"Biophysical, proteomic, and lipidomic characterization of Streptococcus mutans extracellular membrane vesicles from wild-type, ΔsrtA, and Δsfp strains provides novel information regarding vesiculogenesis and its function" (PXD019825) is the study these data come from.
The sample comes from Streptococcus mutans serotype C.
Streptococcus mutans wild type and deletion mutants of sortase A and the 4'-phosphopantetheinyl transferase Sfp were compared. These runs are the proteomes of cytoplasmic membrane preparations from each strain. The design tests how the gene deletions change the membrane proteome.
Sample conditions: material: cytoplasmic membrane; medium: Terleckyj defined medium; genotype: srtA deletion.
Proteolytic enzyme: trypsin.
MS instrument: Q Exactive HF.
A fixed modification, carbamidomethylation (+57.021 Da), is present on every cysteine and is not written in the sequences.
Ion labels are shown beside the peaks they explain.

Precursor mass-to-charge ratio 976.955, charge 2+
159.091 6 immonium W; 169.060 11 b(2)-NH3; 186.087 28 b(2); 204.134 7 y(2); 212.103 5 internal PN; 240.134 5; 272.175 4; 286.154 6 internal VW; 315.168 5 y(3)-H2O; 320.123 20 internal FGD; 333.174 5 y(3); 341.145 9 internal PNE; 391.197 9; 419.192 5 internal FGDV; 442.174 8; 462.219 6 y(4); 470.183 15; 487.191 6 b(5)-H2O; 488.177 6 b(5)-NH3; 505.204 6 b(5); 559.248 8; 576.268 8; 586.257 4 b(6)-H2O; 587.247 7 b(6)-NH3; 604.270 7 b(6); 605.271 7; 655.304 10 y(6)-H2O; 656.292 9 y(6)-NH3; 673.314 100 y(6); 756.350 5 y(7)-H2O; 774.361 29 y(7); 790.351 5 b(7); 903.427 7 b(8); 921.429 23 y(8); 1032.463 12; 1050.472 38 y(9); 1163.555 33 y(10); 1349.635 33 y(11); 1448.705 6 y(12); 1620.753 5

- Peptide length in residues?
  The peptide has 17 residues.

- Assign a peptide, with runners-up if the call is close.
  GQFGDVWIEFTPNEEGK
Estimated probability: 99%